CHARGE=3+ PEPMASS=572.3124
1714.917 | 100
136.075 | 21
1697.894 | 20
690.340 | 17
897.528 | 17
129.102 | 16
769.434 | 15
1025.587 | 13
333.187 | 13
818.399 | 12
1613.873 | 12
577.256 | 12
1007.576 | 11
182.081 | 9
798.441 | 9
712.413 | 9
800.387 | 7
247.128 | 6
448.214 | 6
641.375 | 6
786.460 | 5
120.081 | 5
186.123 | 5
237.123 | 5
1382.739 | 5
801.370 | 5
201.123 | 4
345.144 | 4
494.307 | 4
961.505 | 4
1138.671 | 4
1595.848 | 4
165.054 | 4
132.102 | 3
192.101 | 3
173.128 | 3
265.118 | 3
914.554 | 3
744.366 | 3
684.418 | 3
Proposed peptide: (-17.03)-QRLIFAGKQLEDGRT - 99%
Modifications: cyclisation to pyroglutamate on the N-terminus | Error: -0.5 ppm | Cleavages seen: 10 of 14 | Neutral mass: 1713.915 Da | Residues the ladder does not order: Q1-I4, G13-R14
Ions assigned:
333.187 → y3 +GRT
448.214 → y4 +D
577.256 → y5 +E
690.340 → y6 +L
818.399 → y7 +Q
494.307 → b4
641.375 → b5 +F
712.413 → b6 +A
769.434 → b7 +G
897.528 → b8 +K
1025.587 → b9 +Q
1138.671 → b10 +L
1382.739 → b12 +ED
1595.848 → b14 +GR
798.441 → b14++
800.387 → y7-H2O
801.370 → y7-NH3
1007.576 → b9-H2O
684.418 → a6
1714.917 → p
186.123 → int(GK)
120.081 → F immonium

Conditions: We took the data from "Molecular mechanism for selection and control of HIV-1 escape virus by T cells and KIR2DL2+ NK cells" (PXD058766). The study's record names Homo sapiens and Human immunodeficiency virus 1. Recorded for this sample: strain: CD4.221-C*12:02; material: B lymphoblastoid cells; treatment: HIV-1 NL4-3 infection; genotype: virus wild type; time: 3 days post infection; extract: HLA class I peptides (W6/32 immunoprecipitation); fraction: odd fraction pool. No protease was added before measurement. Spectra from Q Exactive HF.